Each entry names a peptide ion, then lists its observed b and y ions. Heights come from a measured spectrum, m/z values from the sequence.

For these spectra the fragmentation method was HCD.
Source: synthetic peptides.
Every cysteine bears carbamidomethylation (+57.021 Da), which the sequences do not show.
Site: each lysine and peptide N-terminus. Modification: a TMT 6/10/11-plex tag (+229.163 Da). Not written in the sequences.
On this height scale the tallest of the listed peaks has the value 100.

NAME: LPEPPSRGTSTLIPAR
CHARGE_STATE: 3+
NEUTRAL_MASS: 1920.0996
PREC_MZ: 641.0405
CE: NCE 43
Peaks
(175.12, 89) <y1>
(246.16, 4) <y2>
(343.21, 44) <y3>
(343.25, 100) <b1>
(440.31, 6) <b2>
(456.29, 7) <y4>
(503.80, 2) <b7^2+>
(536.32, 1) <y10^2+>
(569.35, 48) <b3>
(626.35, 2) <b10^2+>
(628.36, 4) <y12^2+>
(670.42, 4) <y6>
(676.89, 57) <y13^2+>
(733.41, 6) <b12^2+>
(757.46, 5) <y7>
(789.93, 14) <y15^2+>
(858.50, 2) <y8>
(874.00, 2) <b15^2+>
(915.53, 10) <y9>
$$$$

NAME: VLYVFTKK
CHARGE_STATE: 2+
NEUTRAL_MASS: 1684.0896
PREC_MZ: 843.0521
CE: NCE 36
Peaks
(329.24, 100) <b1>
(376.28, 34) <y1>
(442.32, 77) <b2>
(491.33, 7) <y4^2+>
(540.86, 9) <y5^2+>
(605.39, 73) <b3>
(622.39, 9) <y6^2+>
(655.42, 14) <b7^2+>
(678.94, 20) <y7^2+>
(704.45, 47) <b4>
(733.53, 28) <y2>
(834.58, 44) <y3>
(851.52, 23) <b5>
(952.57, 11) <b6>
(981.65, 81) <y4>
(1080.72, 55) <y5>
(1243.78, 69) <y6>
(1309.83, 10) <b7>
(1356.87, 68) <y7>
$$$$

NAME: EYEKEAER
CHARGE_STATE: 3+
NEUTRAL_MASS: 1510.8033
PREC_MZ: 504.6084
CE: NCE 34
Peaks
(175.12, 94) <y1>
(304.16, 3) <y2>
(359.21, 19) <b1>
(375.20, 30) <y3>
(431.25, 18) <y5^2+>
(495.77, 8) <y6^2+>
(504.79, 40) <b4^2+>
(522.28, 12) <b2>
(569.31, 75) <b5^2+>
(577.31, 33) <y7^2+>
(604.83, 46) <b6^2+>
(651.32, 15) <b3>
(669.35, 100) <b7^2+>
(1153.61, 4) <y7>
$$$$

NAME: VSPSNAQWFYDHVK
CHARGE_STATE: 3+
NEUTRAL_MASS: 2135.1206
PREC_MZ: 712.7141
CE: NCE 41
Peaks
(306.71, 11) <y3^2+>
(329.24, 21) <b1>
(364.22, 3) <y4^2+>
(376.28, 100) <y1>
(416.27, 36) <b2>
(475.34, 47) <y2>
(519.28, 5) <y6^2+>
(600.36, 17) <b4>
(612.40, 36) <y3>
(714.40, 37) <b5>
(727.43, 16) <y4>
(785.44, 25) <b6>
(890.49, 10) <y5>
(913.49, 33) <b7>
(1037.56, 6) <y6>
(1099.57, 3) <b8>
$$$$

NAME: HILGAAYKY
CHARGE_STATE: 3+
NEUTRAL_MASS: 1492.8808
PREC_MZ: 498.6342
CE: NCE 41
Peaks
(182.08, 5) <y1>
(184.12, 4) <b1^2+>
(240.66, 2) <b2^2+>
(325.71, 20) <b4^2+>
(361.23, 4) <b5^2+>
(367.23, 100) <b1>
(480.31, 41) <b2>
(539.34, 31) <y2>
(593.40, 7) <b3>
(650.42, 19) <b4>
(702.40, 18) <y3>
(721.46, 9) <b5>
(773.44, 10) <y4>
(792.49, 5) <b6>
(844.48, 2) <y5>
(901.50, 7) <y6>
$$$$

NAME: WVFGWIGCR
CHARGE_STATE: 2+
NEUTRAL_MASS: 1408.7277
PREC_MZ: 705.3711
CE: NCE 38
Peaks
(175.12, 54) <y1>
(335.15, 6) <y2>
(392.17, 20) <y3>
(416.25, 100) <b1>
(505.26, 14) <y4>
(515.32, 56) <b2>
(662.39, 28) <b3>
(691.33, 9) <y5>
(719.41, 54) <b4>
(748.36, 29) <y6>
(895.42, 41) <y7>
(905.49, 38) <b5>
(994.49, 41) <y8>
(1018.57, 11) <b6>
(1075.59, 7) <b7>
$$$$

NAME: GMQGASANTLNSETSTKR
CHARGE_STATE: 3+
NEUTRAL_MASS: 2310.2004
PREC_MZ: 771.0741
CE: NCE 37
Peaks
(175.12, 100) <y1>
(287.19, 45) <b1>
(411.26, 70) <y5^2+>
(418.23, 45) <b2>
(519.29, 20) <y7^2+>
(546.29, 48) <b3>
(576.31, 27) <y8^2+>
(603.31, 30) <b4>
(674.35, 62) <b5>
(683.38, 25) <y10^2+>
(740.40, 30) <y11^2+>
(761.38, 75) <b6>
(819.44, 22) <y13^2+>
(821.50, 32) <y5>
(832.42, 58) <b7>
(854.96, 18) <y14^2+>
(883.47, 38) <y15^2+>
(946.46, 55) <b8>
(947.49, 38) <y16^2+>
(950.55, 18) <y6>
(1013.02, 35) <y17^2+>
(1037.58, 25) <y7>
(1047.51, 62) <b9>
(1069.05, 77) <b17^2+>
(1151.62, 77) <y8>
(1160.59, 18) <b10>
(1264.71, 25) <y9>
(1479.80, 20) <y11>
$$$$

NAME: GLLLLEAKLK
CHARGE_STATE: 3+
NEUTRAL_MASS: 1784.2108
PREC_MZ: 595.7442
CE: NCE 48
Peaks
(287.19, 65) <b1>
(376.28, 59) <y1>
(400.28, 95) <b2>
(423.81, 3) <y3^2+>
(459.33, 15) <y4^2+>
(489.36, 34) <y2>
(513.36, 100) <b3>
(523.85, 5) <y5^2+>
(580.39, 6) <y6^2+>
(626.44, 60) <b4>
(636.94, 5) <y7^2+>
(648.94, 6) <b8^2+>
(693.48, 3) <y8^2+>
(705.48, 1) <b9^2+>
(739.53, 24) <b5>
(846.62, 3) <y3>
(868.57, 22) <b6>
(917.65, 6) <y4>
(939.61, 10) <b7>
(1046.70, 5) <y5>
(1159.78, 4) <y6>
(1272.87, 2) <y7>
$$$$

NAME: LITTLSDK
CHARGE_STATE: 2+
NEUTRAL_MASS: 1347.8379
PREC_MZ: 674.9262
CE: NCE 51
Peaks
(343.25, 100) <b1>
(376.28, 40) <y1>
(456.34, 29) <b2>
(491.30, 5) <y2>
(557.39, 15) <b3>
(578.33, 8) <y3>
(658.43, 4) <b4>
(691.42, 2) <y4>
(792.47, 1) <y5>
(893.51, 1) <y6>
$$$$

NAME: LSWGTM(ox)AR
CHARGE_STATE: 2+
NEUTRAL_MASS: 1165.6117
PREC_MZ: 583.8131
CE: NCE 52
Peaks
(175.12, 100) <y1>
(246.16, 35) <y2>
(343.25, 60) <b1>
(430.29, 46) <b2>
(616.37, 10) <b3>
(673.39, 16) <b4>
(774.43, 5) <b5>
$$$$